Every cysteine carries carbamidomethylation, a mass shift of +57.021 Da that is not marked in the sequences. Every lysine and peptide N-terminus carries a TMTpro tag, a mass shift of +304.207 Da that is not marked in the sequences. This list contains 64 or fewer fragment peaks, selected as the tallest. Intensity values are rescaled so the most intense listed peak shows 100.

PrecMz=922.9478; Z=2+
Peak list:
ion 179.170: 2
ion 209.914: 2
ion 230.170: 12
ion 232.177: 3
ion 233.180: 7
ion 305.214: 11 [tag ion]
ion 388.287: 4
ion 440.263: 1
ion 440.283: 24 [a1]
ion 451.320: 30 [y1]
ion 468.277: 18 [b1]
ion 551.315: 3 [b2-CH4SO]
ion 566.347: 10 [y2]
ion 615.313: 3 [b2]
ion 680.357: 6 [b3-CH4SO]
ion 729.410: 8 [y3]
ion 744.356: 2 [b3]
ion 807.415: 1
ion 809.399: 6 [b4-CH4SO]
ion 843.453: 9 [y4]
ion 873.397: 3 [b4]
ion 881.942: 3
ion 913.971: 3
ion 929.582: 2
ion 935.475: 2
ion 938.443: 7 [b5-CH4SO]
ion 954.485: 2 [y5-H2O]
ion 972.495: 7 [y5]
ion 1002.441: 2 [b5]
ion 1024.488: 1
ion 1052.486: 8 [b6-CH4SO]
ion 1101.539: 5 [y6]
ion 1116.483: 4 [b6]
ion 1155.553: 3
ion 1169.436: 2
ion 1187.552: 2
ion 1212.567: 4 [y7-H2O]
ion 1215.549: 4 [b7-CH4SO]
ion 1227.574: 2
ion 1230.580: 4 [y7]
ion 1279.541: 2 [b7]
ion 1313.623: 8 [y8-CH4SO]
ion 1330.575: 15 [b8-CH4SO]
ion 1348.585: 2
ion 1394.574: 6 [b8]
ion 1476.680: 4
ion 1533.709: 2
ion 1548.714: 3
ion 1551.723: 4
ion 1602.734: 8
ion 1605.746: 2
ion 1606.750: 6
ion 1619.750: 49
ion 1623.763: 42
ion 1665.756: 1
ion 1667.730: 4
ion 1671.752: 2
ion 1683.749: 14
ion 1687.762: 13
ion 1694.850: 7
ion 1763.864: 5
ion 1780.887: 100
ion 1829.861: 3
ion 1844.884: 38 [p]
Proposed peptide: YM[+15.9949]EEENYDK (confidence 99%)
Modifications: oxidation on M2; Theoretical neutral mass: 1843.8795 Da; Intensity explained: 44%; Cleavages seen: 8 of 8; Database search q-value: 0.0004; Taxon: Python bivittatus; Precursor neutral mass: 1843.881 Da

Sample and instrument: Organism of origin: Python bivittatus. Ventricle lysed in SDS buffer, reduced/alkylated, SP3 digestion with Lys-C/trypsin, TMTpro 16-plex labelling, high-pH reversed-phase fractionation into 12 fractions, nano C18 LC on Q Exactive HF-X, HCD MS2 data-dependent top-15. The proteins were cleaved with trypsin. The data come from Q Exactive HF-X. The software merged each recognised isotope cluster into one peak at charge 1.